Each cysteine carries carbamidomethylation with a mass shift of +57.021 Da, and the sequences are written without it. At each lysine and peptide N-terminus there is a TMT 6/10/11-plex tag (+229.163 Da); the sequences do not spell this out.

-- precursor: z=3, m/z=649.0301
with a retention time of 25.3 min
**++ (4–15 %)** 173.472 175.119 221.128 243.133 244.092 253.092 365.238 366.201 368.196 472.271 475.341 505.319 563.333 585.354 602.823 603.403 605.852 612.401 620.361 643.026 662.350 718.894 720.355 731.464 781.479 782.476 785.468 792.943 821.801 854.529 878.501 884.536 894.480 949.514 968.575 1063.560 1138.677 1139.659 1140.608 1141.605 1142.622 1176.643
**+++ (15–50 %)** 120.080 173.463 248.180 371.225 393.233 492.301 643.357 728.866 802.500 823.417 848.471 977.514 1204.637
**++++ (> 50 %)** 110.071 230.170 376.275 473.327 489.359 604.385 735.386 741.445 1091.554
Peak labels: y1 = 376.28, y2 = 489.36, y3 = 604.39, y4 = 741.45, y4 2+ = 371.23, y5 = 854.53, y6 = 968.58, y8 2+ = 605.85, b1 = 393.23, b2 = 492.30, b3 = 620.36, b4 = 735.39, b5 = 848.47, b6 = 977.51, b7 = 1091.55, b8 = 1204.64, b10 2+ = 728.87, b9-H2O 2+ = 662.35, b10-NH3 2+ = 720.36, a1 = 365.24, a6 = 949.51, a7 = 1063.56, a8 = 1176.64, precursor-H2O 3+ = 643.03, precursor-NH3 3+ = 643.36, int LE = 243.13, int QD = 244.09, int HD = 253.09, immonium H = 110.07, intact tag = 230.17
Suggested sequence: YVQDLENLHDLK (high)
Modifications: only the fixed ones | Formula: C82[13C]8H143N19[15N]2O26 | Monoisotopic mass: 1944.0722 Da | Share of listed intensity explained: 66% | Bonds covered: 11 of 11 | Precursor neutral mass: 1944.068 Da | Order not shown by the fragments: none

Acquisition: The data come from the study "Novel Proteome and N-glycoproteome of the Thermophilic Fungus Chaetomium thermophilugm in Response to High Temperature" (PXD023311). Taxonomy: Thermochaetoides thermophila. The proteins underwent trypsin digestion. Data were collected with HCD fragmentation on Q Exactive Plus.